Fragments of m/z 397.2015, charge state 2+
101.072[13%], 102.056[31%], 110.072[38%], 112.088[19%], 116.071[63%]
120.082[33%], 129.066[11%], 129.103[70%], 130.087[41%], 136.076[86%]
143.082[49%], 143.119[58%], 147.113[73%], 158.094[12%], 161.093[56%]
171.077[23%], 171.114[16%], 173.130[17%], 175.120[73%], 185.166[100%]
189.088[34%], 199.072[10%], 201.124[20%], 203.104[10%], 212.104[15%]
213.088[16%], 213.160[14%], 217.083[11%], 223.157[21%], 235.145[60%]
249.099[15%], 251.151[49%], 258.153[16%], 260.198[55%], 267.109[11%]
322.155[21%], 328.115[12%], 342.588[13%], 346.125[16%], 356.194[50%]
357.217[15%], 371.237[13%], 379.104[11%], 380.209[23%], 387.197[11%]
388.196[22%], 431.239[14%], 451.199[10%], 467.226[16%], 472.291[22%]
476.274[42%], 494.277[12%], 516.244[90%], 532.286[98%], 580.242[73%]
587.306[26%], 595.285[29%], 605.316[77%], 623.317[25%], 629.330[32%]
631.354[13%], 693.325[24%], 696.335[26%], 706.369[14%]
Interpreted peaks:
ion	m/z
y1	147.113
y2	260.198
y4	476.274
y5	605.316
y6	706.369
b2	189.088
y1-H2O	129.103
y1-NH3	130.087
y5-H2O	587.306
b2-H2O	171.077
a2	161.093
parent-H2O^2	388.196
internal ESE-H2O	328.115
internal ESE	346.125
imm. E	102.056
Proposed peptide: STESELK, 0.98
Monoisotopic mass: 792.3865 Da
Matched intensity: 28%
From protein: DNA repair protein RAD50 (RAD50, Q92878)
Measured neutral mass: 792.388 Da
Order taken from the database: S4-E5

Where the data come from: The sample was sourced from Homo sapiens. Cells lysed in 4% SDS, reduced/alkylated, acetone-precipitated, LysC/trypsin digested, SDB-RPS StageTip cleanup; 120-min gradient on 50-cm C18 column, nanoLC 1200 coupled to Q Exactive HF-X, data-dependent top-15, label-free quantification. Conditions of this sample: strain: U-2 OS; material: cells. Protease for the digest: trypsin. Fragmented using HCD.